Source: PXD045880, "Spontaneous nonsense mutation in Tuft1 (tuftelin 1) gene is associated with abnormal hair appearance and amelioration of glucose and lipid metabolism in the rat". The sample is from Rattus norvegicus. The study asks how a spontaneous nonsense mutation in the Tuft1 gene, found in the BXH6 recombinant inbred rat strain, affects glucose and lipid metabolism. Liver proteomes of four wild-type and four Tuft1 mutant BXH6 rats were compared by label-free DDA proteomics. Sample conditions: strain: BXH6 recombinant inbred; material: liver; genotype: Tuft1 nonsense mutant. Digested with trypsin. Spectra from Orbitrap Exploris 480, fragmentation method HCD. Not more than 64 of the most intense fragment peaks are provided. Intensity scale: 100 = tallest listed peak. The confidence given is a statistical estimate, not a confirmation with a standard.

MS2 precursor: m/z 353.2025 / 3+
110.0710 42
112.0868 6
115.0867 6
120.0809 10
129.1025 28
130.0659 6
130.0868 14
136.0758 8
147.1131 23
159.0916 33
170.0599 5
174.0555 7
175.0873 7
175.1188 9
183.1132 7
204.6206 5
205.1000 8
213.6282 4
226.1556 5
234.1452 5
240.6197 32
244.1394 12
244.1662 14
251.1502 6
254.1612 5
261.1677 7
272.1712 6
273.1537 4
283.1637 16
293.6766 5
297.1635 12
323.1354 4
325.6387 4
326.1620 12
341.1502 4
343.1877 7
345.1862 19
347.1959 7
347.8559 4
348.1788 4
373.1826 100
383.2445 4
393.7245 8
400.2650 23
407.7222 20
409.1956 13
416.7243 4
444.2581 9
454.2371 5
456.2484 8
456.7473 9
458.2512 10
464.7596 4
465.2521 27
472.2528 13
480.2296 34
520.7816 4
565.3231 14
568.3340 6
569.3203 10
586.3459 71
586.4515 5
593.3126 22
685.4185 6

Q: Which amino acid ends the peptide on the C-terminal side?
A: K, that is, lysine.

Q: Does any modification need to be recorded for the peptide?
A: No, none to report.

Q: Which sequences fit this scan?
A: RSEVWRPK
Match confidence: 99%
Close rivals: none found

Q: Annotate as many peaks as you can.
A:
112.09,imm. R-NH3
129.10,y1-H2O
130.09,y1-NH3
147.11,y1
159.09,imm. W
226.16,y2-H2O
244.14,b2
244.17,y2
254.16,int(RP)
293.68,y4²⁺
343.19,int(WR)
345.19,a3
347.20,precursor-H2O³⁺
373.18,b3
383.24,y3-NH3
400.27,y3
407.72,b6²⁺
444.26,a4
454.24,b4-H2O
456.25,b7²⁺
472.25,b4
568.33,y4-H2O
569.32,y4-NH3
586.35,y4
685.42,y5

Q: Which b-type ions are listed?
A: b2, b3, b4, b6 and b7.